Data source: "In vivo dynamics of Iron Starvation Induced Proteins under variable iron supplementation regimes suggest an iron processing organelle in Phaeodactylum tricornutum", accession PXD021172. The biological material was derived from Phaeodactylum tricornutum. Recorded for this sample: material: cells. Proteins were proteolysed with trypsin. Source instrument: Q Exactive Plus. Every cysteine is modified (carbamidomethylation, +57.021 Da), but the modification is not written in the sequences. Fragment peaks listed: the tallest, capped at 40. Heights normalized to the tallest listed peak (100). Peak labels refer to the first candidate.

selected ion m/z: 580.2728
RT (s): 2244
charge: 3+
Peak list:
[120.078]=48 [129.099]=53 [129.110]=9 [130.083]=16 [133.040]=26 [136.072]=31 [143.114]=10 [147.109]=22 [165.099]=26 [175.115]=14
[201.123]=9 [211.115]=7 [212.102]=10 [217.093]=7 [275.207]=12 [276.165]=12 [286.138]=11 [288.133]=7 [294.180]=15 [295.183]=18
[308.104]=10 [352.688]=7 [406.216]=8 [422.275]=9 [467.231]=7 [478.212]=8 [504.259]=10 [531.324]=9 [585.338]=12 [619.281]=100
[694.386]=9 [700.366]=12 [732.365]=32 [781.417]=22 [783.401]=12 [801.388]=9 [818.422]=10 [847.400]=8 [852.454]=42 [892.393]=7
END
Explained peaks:
275.207 → y2
422.275 → y3
504.259 → b4
585.338 → y4
619.281 → b5
700.366 → y5
732.365 → b6
783.401 → y6-CH4SO
847.400 → y6
892.393 → b7
Call: ARFEDLCM[+15.9949]DYFKK 90%
Elemental formula: C77H115N19O23S2
Calculated monoisotopic mass: 1737.7855 Da
Mass error: +6.4 ppm
Organism: Phaeodactylum tricornutum